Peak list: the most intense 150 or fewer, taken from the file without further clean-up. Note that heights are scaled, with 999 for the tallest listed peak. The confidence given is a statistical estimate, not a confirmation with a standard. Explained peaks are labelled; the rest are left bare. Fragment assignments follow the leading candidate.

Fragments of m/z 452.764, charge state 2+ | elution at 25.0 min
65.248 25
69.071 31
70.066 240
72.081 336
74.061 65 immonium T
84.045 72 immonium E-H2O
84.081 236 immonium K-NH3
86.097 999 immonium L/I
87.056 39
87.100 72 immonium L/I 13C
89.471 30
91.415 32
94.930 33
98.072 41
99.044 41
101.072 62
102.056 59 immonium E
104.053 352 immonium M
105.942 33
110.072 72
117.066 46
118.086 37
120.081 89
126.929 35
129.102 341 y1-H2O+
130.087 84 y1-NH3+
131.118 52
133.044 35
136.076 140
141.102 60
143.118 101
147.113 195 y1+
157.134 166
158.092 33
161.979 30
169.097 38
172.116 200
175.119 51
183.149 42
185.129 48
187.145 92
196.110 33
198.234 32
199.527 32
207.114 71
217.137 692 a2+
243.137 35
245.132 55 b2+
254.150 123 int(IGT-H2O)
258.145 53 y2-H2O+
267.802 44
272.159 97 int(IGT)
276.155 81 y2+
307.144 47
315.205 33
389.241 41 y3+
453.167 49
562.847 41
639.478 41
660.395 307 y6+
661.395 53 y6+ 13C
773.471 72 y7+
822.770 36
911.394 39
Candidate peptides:
- MIGTLIEK (very high)
Mods: none
Molecular formula: C40H73N9O12S
Monoisotopic mass: 903.5099 Da
Share of listed intensity explained: 59%
Backbone bonds with an ion: 5 of 7
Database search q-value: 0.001
Precursor neutral mass: 903.513 Da

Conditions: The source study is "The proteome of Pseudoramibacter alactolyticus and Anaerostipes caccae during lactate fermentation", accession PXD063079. Species listed for the study: Anaerostipes caccae and Pseudoramibacter alactolyticus. The sample: material: cells; time: mid-exponential phase. Digestion: trypsin. Acquisition: HCD on Q Exactive.